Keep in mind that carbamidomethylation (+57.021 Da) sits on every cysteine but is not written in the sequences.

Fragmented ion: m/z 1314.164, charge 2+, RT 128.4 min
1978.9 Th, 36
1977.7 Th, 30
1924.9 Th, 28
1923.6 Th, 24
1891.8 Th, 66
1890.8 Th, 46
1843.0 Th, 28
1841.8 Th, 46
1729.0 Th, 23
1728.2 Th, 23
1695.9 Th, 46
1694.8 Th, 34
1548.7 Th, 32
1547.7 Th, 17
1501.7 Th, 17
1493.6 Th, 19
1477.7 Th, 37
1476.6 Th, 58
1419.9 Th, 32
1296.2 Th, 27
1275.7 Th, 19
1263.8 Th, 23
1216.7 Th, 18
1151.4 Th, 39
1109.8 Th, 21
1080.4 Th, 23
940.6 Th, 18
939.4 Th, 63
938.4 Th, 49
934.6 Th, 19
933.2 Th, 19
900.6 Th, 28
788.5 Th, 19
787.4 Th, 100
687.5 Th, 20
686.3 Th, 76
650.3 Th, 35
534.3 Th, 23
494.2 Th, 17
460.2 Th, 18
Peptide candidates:
1) [Delta:H(2)C(2)]-NHDTGVSPVFAGGVEYAITPEIATR, probability 0.70
2) anything else, probability 0.30
Precursor neutral mass: 2626.313 Da
Assignments:
m/z 460.2: y4
m/z 494.2: b4
m/z 534.3: b5-NH3
m/z 650.3: b6
m/z 686.3: y6
m/z 687.5: y6 isotope
m/z 787.4: y7
m/z 788.5: y7 isotope
m/z 900.6: y8
m/z 933.2: b9
m/z 1080.4: b10
m/z 1151.4: b11
m/z 1263.8: y11
m/z 1419.9: y13
m/z 1476.6: y14
m/z 1477.7: y14 isotope
m/z 1493.6: b15
m/z 1547.7: y15
m/z 1694.8: y16
m/z 1890.8: y18
m/z 1891.8: y18 isotope
m/z 1924.9: b19-NH3
m/z 1977.7: y19
m/z 1978.9: y19 isotope

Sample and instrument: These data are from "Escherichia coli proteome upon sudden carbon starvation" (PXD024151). Sample: Escherichia coli. The sample: material: cells. The enzyme used for digestion was trypsin. Acquired on LTQ Orbitrap Elite with CID. Fragment masses are of low resolution, good to about 0.5 m/z.